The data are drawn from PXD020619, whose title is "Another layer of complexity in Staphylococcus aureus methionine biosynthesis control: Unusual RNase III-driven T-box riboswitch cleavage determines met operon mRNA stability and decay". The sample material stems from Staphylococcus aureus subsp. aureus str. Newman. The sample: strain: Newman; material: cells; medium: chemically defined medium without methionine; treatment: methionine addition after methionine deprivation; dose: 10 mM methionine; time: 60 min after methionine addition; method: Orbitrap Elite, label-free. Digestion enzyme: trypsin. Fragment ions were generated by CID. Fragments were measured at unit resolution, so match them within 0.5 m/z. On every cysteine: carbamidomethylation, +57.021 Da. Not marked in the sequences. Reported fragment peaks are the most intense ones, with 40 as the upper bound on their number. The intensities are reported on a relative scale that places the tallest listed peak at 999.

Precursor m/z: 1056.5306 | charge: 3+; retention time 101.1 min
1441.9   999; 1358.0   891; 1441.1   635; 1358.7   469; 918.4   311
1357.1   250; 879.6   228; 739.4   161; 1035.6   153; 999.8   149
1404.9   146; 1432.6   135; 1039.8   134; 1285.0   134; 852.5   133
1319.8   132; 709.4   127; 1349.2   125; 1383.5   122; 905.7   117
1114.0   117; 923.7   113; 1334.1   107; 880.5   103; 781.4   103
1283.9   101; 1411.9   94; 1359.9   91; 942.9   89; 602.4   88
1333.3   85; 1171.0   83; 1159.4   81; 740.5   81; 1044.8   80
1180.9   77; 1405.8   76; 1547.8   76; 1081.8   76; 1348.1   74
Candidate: INNIPYKVDIYPYYGSDASAALHAGADIR
Match confidence: very likely, 90%
Alternatives: nothing close
PTMs: none
Formula: C144H215N37O44
Mass error: -0.8 ppm
Bonds covered: 10 of 28
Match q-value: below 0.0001
Species: Staphylococcus aureus
Measured neutral mass: 3166.570 Da
Order taken from the database: I1-I4, P5-Y11, P12-Y14, G15-A18, S19-A20, A24-A26, I28-R29
Interpreted peaks:
  602.4 y6
  739.4 y7
  852.5 y8
  923.7 y9
  1081.8 y11
  1411.9 y15
  918.4 y18++
  1357.1 y25++
  1283.9 b23++
  1383.5 b26++
  1441.1 b27++
  1404.9 y26-H2O++
  1039.8 b9-H2O
  999.8 y19++ or b17-H2O++
  1114.0 y21++ or b20-H2O++
  740.5 y7 13C